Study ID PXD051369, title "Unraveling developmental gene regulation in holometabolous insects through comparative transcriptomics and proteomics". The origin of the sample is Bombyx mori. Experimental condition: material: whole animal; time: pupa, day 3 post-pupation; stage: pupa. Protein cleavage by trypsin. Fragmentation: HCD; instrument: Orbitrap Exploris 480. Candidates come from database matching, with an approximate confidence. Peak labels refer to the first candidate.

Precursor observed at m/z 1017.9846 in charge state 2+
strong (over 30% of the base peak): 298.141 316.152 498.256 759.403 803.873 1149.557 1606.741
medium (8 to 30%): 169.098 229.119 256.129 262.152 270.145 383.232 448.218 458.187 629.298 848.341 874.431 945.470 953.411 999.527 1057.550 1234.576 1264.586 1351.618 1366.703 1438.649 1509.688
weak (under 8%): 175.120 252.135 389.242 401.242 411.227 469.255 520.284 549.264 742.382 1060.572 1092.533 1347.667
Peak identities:
175.120  y(1) +R
262.152  y(2) +S
448.218  y(4) +GE
549.264  y(5) +T
759.403  y(7) +PL
874.431  y(8) +D
945.470  y(9) +A
1092.533  y(10) +F
1149.557  y(11) +G
1264.586  y(12) +N(+0.98)
1351.618  y(13) +S
1438.649  y(14) +S
1509.688  y(15) +A
1606.741  y(16) +P
803.873  y(16)^2
229.119  b(2) +LD
316.152  b(3) +S
742.382  y(7)-NH3
298.141  b(3)-H2O
411.227  b(4)-H2O
169.098  internal PA
256.129  internal PAS
458.187  internal PASSN(+0.98)
498.256  internal PLTGE
Proposed peptides:
1. LDSLPASSN(+0.98)GFADPLTGESR - 99%
Modifications: deamidation on N9
Formula: C86H135N23O34
Error: +0.2 ppm
Cleavages seen: 16 of 19
Protein's organism: Bombyx mori
Residues whose order the peaks leave open: L1-D2, P14-L15, G17-E18